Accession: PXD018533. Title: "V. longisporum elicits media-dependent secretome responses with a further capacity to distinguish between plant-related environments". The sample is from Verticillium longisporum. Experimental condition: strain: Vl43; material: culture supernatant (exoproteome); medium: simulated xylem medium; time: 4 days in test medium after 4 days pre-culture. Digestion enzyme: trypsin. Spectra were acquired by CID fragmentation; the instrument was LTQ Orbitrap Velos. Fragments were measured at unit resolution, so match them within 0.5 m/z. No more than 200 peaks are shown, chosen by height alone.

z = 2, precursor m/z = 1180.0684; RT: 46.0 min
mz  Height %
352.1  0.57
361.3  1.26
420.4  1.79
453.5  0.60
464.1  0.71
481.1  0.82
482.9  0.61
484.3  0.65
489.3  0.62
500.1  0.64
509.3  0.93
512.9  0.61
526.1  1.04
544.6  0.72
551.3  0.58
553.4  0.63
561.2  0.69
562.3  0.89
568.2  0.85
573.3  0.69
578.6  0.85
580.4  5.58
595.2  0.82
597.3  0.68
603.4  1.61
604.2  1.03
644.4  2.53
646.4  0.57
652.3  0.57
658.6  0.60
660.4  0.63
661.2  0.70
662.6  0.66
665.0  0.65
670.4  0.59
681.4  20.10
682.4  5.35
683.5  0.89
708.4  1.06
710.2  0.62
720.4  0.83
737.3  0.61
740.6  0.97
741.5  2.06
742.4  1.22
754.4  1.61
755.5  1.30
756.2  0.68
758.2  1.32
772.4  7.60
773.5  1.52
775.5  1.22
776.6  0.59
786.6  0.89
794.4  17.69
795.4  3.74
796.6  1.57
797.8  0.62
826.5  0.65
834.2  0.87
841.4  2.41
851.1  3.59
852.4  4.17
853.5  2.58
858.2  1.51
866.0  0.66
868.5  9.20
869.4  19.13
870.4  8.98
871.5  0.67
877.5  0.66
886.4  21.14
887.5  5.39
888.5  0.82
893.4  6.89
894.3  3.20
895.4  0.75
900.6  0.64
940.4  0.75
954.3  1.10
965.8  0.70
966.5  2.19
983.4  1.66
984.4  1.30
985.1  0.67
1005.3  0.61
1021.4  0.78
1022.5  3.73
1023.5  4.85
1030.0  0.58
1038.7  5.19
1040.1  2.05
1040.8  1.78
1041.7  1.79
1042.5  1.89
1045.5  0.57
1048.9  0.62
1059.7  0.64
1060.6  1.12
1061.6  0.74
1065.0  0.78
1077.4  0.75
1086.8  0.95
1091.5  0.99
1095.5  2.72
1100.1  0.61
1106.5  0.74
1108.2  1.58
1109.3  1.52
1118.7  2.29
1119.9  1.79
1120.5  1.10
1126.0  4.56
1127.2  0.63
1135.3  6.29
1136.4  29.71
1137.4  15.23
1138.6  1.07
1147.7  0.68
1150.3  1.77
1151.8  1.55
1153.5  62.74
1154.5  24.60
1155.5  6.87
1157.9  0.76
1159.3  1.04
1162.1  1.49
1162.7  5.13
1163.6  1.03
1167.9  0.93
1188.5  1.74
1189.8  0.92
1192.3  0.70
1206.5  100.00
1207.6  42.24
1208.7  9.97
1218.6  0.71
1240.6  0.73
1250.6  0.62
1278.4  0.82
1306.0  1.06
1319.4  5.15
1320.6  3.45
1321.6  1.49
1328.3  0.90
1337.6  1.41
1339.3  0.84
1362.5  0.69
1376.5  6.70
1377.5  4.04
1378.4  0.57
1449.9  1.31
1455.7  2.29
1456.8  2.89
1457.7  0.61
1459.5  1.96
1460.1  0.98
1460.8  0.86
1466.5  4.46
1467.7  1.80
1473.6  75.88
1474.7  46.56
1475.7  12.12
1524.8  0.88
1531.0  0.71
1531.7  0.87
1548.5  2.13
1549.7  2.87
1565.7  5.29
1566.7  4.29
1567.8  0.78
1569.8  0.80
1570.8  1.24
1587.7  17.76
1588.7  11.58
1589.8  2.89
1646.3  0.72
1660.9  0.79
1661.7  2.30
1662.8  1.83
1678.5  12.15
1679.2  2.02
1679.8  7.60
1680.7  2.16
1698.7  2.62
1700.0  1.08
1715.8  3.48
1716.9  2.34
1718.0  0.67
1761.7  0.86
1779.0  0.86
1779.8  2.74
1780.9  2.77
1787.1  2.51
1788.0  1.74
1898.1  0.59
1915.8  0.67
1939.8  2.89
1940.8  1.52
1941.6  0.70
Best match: GLLC[Carbamidomethyl]EAQNPGLPSEVITC[Carbamidomethyl]GESK
P(correct): 99%
Chemical formula: C98H163N27O36S2
Neutral mass: 2358.122 Da
Peak assignments:
580.4	y5
644.4	b6
681.4	y6
682.4	y6 isotope
772.4	b7
773.5	b7 isotope
794.4	y7
795.4	y7 isotope
868.5	b8-H2O
869.4	b8-NH3
870.4	b8-NH3 isotope
886.4	b8
887.5	b8 isotope
893.4	y8
894.3	y8 isotope
966.5	b9-NH3
1023.5	b10-NH3
1038.7	y19^2+
1136.4	b11-NH3
1137.4	b11-NH3 isotope
1153.5	b11
1154.5	b11 isotope
1206.5	y11
1207.6	y11 isotope
1376.5	y13
1377.5	y13 isotope
1455.7	y14-H2O
1456.8	y14-NH3
1457.7	y14-NH3 isotope
1466.5	b14
1467.7	b14 isotope
1473.6	y14
1474.7	y14 isotope
1565.7	b15
1566.7	b15 isotope
1587.7	y15
1588.7	y15 isotope
1661.7	b16-NH3
1662.8	b16-NH3 isotope
1678.5	b16
1698.7	y16-NH3
1715.8	y16
1716.9	y16 isotope
1779.8	b17
1780.9	b17 isotope
1939.8	b18
1940.8	b18 isotope